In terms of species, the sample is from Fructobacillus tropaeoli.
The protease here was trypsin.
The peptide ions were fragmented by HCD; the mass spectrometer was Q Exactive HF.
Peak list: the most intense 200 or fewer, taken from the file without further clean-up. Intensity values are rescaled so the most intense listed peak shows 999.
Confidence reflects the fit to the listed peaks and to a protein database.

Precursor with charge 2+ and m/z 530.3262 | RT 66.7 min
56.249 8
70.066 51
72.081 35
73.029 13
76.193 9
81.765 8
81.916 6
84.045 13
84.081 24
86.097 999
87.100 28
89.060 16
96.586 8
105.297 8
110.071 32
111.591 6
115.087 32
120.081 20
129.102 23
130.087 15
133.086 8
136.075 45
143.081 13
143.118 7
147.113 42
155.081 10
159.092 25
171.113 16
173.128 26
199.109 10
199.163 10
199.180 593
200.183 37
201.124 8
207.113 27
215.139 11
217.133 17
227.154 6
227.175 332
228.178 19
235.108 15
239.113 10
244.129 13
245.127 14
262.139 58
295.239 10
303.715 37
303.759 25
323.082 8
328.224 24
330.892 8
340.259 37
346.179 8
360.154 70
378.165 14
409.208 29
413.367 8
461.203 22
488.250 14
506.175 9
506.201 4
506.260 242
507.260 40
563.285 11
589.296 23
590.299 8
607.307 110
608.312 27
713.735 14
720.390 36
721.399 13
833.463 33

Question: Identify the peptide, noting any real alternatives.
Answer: LLLITPFDK (0.99)

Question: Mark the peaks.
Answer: 86.097 -> imm. L/I | 199.180 -> a2 | 227.175 -> b2 | 506.260 -> y4 | 607.307 -> y5 | 360.154 -> PFD internal | 262.139 -> y2 | 70.066 -> imm. P | 147.113 -> y1 | 507.260 -> y4 isotope | 200.183 -> a2 isotope | 340.259 -> b3 | 720.390 -> y6 | 409.208 -> y3 | 87.100 -> imm. L/I isotope | 608.312 -> y5 isotope | 84.081 -> imm. K-NH3 | 328.224 -> LIT internal | 129.102 -> y1-H2O | 589.296 -> y5-H2O | 461.203 -> TPFD internal | 120.081 -> imm. F | 228.178 -> b2 isotope | 217.133 -> PF-CO internal | 171.113 -> TP-CO internal | 130.087 -> y1-NH3 | 488.250 -> y4-H2O | 245.127 -> PF internal | 244.129 -> y2-H2O | 721.399 -> y6 isotope | 215.139 -> IT internal | 199.109 -> TP internal | 590.299 -> y5-H2O isotope

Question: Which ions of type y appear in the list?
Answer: y1, y2, y3, y4, y5 and y6.